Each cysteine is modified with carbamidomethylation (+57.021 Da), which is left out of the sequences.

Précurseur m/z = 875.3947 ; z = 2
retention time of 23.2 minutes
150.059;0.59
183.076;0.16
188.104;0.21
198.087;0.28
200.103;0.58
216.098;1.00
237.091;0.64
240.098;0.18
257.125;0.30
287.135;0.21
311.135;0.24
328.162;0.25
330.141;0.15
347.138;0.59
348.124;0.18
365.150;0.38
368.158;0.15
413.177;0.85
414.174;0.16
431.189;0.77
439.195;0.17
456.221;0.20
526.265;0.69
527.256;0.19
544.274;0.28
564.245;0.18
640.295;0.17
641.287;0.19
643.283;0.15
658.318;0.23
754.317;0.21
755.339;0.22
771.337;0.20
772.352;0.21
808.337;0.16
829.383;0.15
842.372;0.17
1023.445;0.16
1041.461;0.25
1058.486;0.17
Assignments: 150.059: y1, 188.104: a2, 198.087: b2-H2O, 200.103: int. QA, 216.098: b2, 237.091: y2, 257.125: int. QQ, 287.135: int. GTQ, 328.162: int. QQA, 330.141: b3, 347.138: y3-H2O, 348.124: y3-NH3, 365.150: y3, 413.177: b4-H2O, 431.189: b4, 456.221: int. QQQA, 526.265: b5-H2O, 544.274: b5, 564.245: y5, 641.287: b6-NH3, 658.318: b6, 755.339: b7-NH3, 772.352: b7, 829.383: b8, 1041.461: b10-NH3, 1058.486: b10
Plausible peptides: {"NTNTINNGTQQQAQSM": 0.99}
Modifications: none
Molecular formula: C67H112N24O29S
Calculated mass: 1748.7748 Da
Error: +0.0 ppm
Matched intensity: 80%
Protein match: Probable ATP-dependent RNA helicase DDX6 (DDX6, P26196)
Location: 47-62
Protein's organism: Homo sapiens
Precursor neutral mass: 1748.775 Da

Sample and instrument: The origin of the sample is Homo sapiens. Fragmentation was done with HCD.